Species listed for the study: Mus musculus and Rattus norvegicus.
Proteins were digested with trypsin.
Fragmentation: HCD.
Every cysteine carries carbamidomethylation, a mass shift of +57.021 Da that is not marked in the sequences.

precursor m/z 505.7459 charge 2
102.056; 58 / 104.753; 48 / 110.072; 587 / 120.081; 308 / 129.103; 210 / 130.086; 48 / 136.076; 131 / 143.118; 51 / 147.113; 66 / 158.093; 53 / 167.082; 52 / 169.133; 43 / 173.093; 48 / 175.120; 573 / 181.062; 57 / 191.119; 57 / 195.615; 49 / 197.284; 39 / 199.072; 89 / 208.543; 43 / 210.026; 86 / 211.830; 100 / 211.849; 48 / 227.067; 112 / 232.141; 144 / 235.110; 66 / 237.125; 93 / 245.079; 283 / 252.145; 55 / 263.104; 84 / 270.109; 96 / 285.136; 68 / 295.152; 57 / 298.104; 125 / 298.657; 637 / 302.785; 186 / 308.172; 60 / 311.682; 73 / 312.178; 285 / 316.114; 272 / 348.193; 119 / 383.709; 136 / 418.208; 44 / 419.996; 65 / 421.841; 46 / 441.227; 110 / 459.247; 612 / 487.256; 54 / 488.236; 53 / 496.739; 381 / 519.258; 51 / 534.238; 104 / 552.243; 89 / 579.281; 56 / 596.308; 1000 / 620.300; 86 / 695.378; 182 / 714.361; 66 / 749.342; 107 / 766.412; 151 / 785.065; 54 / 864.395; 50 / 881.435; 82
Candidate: EDAVHFHR (confidence 0.99)
Elemental formula: C44H63N15O13
Precursor error: +4.2 ppm
Explained intensity: 70%
Bond coverage: 7 of 7
Neutral mass: 1009.477 Da
Marked peaks: y4+ at 596.308, y4++ at 298.657, y3+ at 459.247, immonium H at 110.072, y1+ at 175.120, p-H2O++ at 496.739, immonium F at 120.081, y2+ at 312.178, b2+ at 245.079, b3+ at 316.114, y5+ at 695.378, y6+ at 766.412, y6++ at 383.709, b3-H2O+ at 298.104, y5++ at 348.193, b2-H2O+ at 227.067, y7++ at 441.227, b5-H2O+ at 534.238, b5+ at 552.243, y7+ at 881.435, HF internal at 285.136, AVH internal at 308.172, a1+ at 102.056, y2-NH3+ at 295.152, y4-NH3+ at 579.281, y1-NH3+ at 158.093